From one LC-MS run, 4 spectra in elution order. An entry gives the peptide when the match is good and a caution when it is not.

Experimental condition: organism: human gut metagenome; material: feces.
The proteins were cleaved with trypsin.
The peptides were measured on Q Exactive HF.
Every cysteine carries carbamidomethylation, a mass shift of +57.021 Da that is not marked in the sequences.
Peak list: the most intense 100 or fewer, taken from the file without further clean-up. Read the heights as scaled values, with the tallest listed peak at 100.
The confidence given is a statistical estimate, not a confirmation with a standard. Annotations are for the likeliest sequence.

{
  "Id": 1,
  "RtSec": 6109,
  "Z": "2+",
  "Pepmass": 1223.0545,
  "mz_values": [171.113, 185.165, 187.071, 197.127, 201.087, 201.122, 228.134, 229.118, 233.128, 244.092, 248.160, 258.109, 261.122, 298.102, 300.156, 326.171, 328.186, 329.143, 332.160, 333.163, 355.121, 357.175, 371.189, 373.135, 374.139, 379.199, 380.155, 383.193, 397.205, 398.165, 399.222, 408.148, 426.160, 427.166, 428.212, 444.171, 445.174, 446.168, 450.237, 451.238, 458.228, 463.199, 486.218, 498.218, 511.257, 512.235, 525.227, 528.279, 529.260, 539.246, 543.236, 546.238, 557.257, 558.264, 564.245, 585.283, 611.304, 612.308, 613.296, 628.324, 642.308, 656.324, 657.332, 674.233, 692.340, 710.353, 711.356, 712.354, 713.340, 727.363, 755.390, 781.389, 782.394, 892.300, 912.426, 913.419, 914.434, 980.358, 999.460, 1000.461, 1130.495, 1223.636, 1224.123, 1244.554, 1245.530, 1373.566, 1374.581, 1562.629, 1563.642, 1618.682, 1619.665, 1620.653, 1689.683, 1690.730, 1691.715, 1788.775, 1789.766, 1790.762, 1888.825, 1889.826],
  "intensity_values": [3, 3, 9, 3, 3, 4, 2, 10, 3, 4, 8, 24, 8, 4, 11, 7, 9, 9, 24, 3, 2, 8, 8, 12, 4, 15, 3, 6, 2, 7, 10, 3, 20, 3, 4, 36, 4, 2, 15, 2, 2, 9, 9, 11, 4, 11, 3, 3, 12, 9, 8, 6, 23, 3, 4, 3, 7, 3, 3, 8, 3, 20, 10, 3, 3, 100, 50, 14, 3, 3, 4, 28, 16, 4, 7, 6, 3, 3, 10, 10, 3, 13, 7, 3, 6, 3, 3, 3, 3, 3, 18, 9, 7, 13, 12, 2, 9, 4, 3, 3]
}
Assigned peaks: y2 +TK (248.160), y3 +M (379.199), y4 +A (450.237), y5 +Y (613.296), y6 +P (710.353), y7 +A (781.389), y8 +M (912.426), y9 +S (999.460), y10 +M (1130.495), y11 +N(deam) (1245.530), y12 +E (1374.581), y14 +GM (1562.629), y15 +G (1619.665), y17 +VA (1789.766), y18 +V (1888.825), b3 +AGE (258.109), b4 +A (329.143), b5 +D (444.171), b6 +I (557.257), b7 +V (656.324), b8 +V (755.390), y6-18 (692.340), b5-18 (426.160), b6-18 (539.246), a6 (529.260), a7 (628.324), VA internal (171.113), GE internal (187.071), EA internal (201.087), DI-28 internal (201.122), VAG internal (228.134), DI internal (229.118), PY-28 internal (233.128), PY internal (261.122), ADI internal (300.156), DIV internal (328.186), APY internal (332.160), GEAD internal (373.135), ADIV internal (399.222), MAPY internal (463.199), PYAMT internal (564.245), APY internal+i (333.163), GEAD internal+i (374.139), b5-18+i (427.166), b5+i (445.174), y4+i (451.238), b6+i (558.264), b7+i (657.332), y6+i (711.356), y6+2i (712.354), y7+i (782.394), y9+i (1000.461), y14+i (1563.642), y17+i (1790.762), y18+i (1889.826)
Top hit: AGEADIVVAGGMEN(deam)MSMAPYAMTK - 45%; AGEADIVVAGGMENMSMAPYAMTK isolated at M+1 - 45%
The 1 Da shift has two readings: isotope or deamidation.

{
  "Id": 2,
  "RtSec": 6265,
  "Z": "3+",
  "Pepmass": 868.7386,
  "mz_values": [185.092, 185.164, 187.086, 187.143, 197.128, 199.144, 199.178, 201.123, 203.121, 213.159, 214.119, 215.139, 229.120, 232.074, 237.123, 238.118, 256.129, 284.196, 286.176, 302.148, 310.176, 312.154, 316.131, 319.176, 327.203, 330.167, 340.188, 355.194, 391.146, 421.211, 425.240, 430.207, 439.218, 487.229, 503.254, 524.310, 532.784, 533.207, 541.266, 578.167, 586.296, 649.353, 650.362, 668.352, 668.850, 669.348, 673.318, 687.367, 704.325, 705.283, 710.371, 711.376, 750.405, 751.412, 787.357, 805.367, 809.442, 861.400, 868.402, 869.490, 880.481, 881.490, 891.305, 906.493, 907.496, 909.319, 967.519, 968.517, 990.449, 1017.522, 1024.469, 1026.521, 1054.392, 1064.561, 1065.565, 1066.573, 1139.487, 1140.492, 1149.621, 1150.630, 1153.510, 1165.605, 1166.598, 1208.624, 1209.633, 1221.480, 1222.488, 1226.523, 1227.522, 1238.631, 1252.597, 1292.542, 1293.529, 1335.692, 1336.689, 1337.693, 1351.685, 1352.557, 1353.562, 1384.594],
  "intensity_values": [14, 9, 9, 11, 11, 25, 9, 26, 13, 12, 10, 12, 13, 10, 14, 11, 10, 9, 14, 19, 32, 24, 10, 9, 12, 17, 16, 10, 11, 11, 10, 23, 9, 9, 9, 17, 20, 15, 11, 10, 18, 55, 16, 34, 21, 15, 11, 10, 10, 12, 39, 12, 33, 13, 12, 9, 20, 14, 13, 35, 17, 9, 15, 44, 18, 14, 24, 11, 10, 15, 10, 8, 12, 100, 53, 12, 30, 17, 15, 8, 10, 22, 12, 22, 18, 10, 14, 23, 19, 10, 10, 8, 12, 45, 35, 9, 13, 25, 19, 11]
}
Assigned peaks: y2 +YK (310.176), y3 +E (439.218), y5 +PL (649.353), y6 +T (750.405), y7^2 +V (425.240), y8 +G (906.493), y11 +GFQ (1238.631), y12 +P (1335.692), y12^2 (668.352), b3 +MVC (391.146), b8 (909.319), y3-18 (421.211), y9-17 (1017.522), b8-18 (891.305), a2 (203.121), precursor^3 (868.402), PGF internal (302.148), PLE internal (340.188), GVTP internal (355.194), PGFQ internal (430.207), PGFQG internal (487.229), PGFQGV internal (586.296), y5+i (650.362), y12^2+i (668.850), y12^2+2i (669.348), y6+i (751.412), y8+i (907.496), y12+i (1336.689), y12+2i (1337.693)
Top hit: MVCAACDTYPVPGFQGVTPLEYK isolated at M+1 - 99%
PTMs: only the fixed ones
Molecular formula: C116H175N27O35S3

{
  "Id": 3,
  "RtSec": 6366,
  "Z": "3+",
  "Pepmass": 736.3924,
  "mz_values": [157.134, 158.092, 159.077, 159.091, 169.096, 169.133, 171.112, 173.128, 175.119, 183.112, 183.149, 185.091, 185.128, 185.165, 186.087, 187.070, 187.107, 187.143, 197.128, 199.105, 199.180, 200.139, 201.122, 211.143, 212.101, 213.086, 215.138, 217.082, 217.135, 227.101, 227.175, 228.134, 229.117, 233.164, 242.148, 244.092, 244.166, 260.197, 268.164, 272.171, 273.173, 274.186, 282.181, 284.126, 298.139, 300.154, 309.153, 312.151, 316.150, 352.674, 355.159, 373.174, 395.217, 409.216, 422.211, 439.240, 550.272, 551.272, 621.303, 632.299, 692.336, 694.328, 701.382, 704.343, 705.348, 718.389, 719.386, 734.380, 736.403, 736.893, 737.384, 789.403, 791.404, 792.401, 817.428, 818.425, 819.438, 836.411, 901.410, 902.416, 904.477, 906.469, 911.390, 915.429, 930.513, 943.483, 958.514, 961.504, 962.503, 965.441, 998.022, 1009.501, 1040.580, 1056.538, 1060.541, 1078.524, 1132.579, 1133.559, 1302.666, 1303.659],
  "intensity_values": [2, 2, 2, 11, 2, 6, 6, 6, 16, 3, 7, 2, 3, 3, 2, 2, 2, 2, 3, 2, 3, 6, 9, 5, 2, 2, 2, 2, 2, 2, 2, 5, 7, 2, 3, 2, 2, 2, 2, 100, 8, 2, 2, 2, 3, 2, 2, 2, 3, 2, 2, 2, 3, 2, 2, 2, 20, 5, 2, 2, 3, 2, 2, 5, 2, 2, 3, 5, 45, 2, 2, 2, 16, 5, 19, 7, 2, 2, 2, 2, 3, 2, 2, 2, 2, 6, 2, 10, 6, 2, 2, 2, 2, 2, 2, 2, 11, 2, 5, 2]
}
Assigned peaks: y1 +R (175.119), y2 +P (272.171), y6 (734.380), y7 +G (791.404), y8 +I (904.477), y9 +G (961.504), b5 (422.211), b6 +Q (550.272), b8 +PG (704.343), b8^2 (352.674), b9 +I (817.428), b9^2 (409.216), b10 +I (930.513), b12 +SD (1132.579), b14 +IG (1302.666), y1-17 (158.092), y9-18 (943.483), GT internal (159.077), GI internal (171.112), IS-28 internal (173.128), IS-18 internal (183.112), DP-28 internal (185.091), II-28 internal (199.180), IS internal (201.122), DP internal (213.086), II internal (227.175), GIG internal (228.134), DI internal (229.117), PGI internal (268.164), ISD-18 internal (298.139), VDP internal (312.151), ISD internal (316.150), y2+i (273.173), b6+i (551.272), b8+i (705.348), y7+i (792.401), b9+i (818.425), y9+i (962.503), b14+i (1303.659)
Top hit: AAAAHQPGIISDIGIGTFVDPR isolated at M+1 - 99%
PTMs: none
Molecular formula: C98H156N28O30

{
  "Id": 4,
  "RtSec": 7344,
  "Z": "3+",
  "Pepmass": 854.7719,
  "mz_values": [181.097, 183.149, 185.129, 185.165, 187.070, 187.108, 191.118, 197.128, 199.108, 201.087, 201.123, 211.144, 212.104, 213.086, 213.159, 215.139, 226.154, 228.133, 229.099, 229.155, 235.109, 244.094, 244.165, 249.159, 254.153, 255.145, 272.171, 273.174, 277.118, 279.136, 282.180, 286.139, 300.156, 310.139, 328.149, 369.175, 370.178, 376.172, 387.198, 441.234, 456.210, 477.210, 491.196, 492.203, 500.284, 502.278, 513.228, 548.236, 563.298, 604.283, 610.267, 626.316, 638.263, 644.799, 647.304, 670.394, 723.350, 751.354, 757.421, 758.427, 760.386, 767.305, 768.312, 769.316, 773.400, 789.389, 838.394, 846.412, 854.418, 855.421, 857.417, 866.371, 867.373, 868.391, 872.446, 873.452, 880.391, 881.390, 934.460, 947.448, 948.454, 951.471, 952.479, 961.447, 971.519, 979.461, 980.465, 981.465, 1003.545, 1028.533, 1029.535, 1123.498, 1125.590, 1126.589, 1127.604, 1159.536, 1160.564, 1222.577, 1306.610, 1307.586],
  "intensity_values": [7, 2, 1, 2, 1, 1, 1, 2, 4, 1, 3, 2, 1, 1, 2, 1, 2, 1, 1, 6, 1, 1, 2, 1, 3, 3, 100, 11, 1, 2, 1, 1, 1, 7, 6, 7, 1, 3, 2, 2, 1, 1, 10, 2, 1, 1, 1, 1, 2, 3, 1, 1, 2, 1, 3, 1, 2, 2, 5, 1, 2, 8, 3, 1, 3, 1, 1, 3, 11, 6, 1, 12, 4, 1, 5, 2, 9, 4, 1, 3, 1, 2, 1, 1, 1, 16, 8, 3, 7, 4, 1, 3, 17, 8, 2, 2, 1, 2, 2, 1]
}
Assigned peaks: y2 +PR (272.171), y3 +D (387.198), y4 +L (500.284), y6 +GI (670.394), y7 +S (757.421), y8 +D (872.446), y9 +V (971.519), y10 +G (1028.533), y11 +P (1125.590), y11^2 (563.298), b2 +IP (211.144), b5 +MFD (604.283), b6 +F (751.354), b7 +E (880.391), b8 +V (979.461), y2-17 (255.145), b8-18 (961.447), a2 (183.149), a6 (723.350), a8 (951.471), DP internal (213.086), PM internal (229.099), FE internal (277.118), PGVD internal (369.175), PMF internal (376.172), TELP internal (441.234), PGVDS internal (456.210), PMFD internal (491.196), PGVDSG internal (513.228), PMFDF internal (638.263), PMFDFE internal (767.305), y2+i (273.174), PGVD internal+i (370.178), PMFD internal+i (492.203), y7+i (758.427), PMFDFE internal+i (768.312), PMFDFE internal+2i (769.316), y8+i (873.452), b7+i (881.390), a8+i (952.479), b8+i (980.465), b8+2i (981.465), y10+i (1029.535), y11+i (1126.589)
Top hit: IPMFDFEVP(ox)TELPGVDSGILDPR isolated at M+2 - 85%
PTMs: oxidation on P9
Molecular formula: C116H178N26O37S